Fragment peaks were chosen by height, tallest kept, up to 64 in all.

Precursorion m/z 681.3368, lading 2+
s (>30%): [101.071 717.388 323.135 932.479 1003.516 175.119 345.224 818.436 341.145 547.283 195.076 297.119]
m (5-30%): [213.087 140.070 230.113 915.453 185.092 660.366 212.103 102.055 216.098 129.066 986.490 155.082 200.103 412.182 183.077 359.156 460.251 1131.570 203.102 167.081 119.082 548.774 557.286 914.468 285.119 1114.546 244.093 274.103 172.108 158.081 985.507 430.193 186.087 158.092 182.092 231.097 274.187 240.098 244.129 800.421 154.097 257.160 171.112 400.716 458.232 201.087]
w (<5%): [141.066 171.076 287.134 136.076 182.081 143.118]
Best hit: ETQANTGLSDAVR
How sure: confident
Molecular formula: C54H92N18O23; Theoretical neutral mass: 1360.6583 Da; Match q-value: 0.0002; Taxon: Synechococcus elongatus; Precursor neutral mass: 1360.659 Da
Labelled peaks: 101.071 immonium Q | 102.055 a1 | 143.118 internal-GL-CO | 158.092 y1-NH3 | 171.112 internal-GL | 172.108 internal-QA-CO | 175.119 y1 | 186.087 internal-AN | 200.103 internal-QA | 203.102 a2 | 212.103 internal-TQ-H2O | 213.087 b2-H2O | 216.098 internal-NT | 230.113 internal-TQ | 231.097 b2 | 257.160 y2-NH3 | 274.103 internal-SDA | 274.187 y2 | 287.134 internal-ANT | 341.145 b3-H2O | 345.224 y3 | 359.156 b3 | 400.716 y8-H2O^2 | 412.182 b4-H2O | 430.193 b4 | 458.232 y9-NH3^2 | 460.251 y4 | 547.283 y5 | 557.286 y11-H2O^2 | 660.366 y6 | 717.388 y7 | 800.421 y8-H2O | 818.436 y8 | 914.468 y9-H2O | 915.453 y9-NH3 | 932.479 y9 | 985.507 y10-H2O | 986.490 y10-NH3 | 1003.516 y10 | 1114.546 y11-NH3 | 1131.570 y11

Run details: Sample species: Synechococcus elongatus PCC 7942 = FACHB-805. Isolated thylakoid membranes digested in-solution with trypsin (Rapigest, ammonium bicarbonate), C18 StageTip desalting; nanoLC-MS/MS on a Q Exactive in data-dependent top-10 mode; label-free quantification in Progenesis QI. The sample: strain: PCC 7942; material: isolated thylakoid membranes; genotype: wild type; medium: BG11; treatment: growth light (40 µmol photons m-2 s-1); time: 14 days. Proteins were cut into peptides with trypsin. Data were collected on Q Exactive.